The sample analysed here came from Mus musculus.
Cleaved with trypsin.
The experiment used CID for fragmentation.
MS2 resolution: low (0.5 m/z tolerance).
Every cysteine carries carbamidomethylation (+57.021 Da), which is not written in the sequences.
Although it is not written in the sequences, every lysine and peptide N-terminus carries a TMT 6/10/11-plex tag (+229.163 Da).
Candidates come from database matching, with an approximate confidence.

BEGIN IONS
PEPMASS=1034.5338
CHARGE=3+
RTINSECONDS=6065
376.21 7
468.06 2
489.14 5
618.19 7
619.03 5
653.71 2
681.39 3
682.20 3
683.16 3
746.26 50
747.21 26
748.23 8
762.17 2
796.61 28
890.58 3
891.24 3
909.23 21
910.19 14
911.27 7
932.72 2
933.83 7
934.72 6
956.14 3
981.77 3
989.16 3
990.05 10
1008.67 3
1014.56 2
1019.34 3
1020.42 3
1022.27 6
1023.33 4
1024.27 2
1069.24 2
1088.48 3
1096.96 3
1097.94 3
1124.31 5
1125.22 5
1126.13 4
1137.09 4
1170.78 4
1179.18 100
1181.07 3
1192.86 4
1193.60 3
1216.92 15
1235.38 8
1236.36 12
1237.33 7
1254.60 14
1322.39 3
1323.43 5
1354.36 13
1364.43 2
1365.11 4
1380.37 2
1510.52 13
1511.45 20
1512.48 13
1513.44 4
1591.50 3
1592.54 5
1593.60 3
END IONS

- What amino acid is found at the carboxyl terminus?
  The residue is lysine (K).

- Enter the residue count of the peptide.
  22 amino acid residues.

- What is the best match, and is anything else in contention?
  FQEQFLNVSGMPQELSQYPCLK 99%

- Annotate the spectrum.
  y2: 489.14
y4: 746.26
y4 13C: 747.21
b4: 762.17
y11^2+: 796.61
y5 or b5: 909.23
b14^2+: 932.72
y14^2+: 933.83
y6-18: 1019.34
b6: 1022.27
b6 13C: 1023.33
y7: 1124.31
b8: 1235.38
b9: 1322.39
b11: 1510.52

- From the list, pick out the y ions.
  y2, y4, y7, y11 and y14.